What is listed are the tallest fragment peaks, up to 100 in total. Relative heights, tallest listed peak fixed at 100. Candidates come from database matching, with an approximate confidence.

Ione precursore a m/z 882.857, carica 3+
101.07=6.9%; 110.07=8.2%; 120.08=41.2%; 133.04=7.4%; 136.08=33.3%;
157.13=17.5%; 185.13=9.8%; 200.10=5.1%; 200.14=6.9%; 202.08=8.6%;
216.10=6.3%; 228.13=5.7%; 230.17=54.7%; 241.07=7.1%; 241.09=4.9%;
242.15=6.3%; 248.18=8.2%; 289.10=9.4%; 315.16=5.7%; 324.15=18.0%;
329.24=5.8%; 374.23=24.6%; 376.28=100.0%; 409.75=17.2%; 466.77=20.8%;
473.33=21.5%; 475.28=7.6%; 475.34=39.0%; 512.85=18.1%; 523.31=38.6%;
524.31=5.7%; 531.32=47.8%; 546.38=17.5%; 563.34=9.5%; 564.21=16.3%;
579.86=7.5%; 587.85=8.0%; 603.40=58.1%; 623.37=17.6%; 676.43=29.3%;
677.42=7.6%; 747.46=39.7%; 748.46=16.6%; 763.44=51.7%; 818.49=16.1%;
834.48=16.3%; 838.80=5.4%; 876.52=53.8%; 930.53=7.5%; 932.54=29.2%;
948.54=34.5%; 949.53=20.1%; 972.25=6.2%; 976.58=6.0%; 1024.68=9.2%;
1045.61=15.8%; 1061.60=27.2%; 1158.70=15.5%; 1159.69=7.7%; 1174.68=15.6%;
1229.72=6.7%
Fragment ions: 376.28 y1+; 475.34 y2+; 546.38 y3+; 603.40 y4+; 763.44 y5+; 876.52 y6+; 329.24 b1+; 563.34 b3+; 676.43 b4+; 747.46 b5+; 818.49 b6+; 932.54 b7+; 1045.61 b8+; 1158.70 b9+; 157.13 int(LA-CO); 185.13 int(LA); 200.14 int(NL-CO); 202.08 int(NS); 216.10 int(SQ); 228.13 int(NL); 289.10 int(C(+57.02)GA); 315.16 int(INS); 101.07 immonium Q; 120.08 immonium F; 133.04 immonium C(cam); 230.17 cleaved tag
Proposed peptide: (+229.16)-VFSLAANLIAINSQVLC(+57.02)GAVK(+229.16) - confident, 99%
Theoretical neutral mass: 2645.5344 Da | Backbone bonds with an ion: 14 of 20 | Species: Felis catus | Observed mass: 2645.549 Da | Residues whose order the peaks leave open: F2-S3, A10-V15

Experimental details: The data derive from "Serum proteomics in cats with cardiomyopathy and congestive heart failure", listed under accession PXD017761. Species sampled: Felis catus. The proteins had been digested by trypsin. For these measurements the instrument was Q Exactive.